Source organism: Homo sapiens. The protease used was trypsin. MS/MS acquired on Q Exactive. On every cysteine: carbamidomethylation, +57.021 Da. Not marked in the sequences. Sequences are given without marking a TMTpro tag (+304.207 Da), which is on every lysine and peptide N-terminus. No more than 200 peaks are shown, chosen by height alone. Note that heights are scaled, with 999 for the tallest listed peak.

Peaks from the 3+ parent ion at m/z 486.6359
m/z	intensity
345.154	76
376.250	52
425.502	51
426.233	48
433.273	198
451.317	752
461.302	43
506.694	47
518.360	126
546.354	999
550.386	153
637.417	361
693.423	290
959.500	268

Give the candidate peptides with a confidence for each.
{"AGIFQSVK": "99%"}

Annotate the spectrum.
b1 (376.250) | b2 (433.273) | y1 (451.317) | a3 (518.360) | b3 (546.354) | y2 (550.386) | y3 (637.417) | b4 (693.423)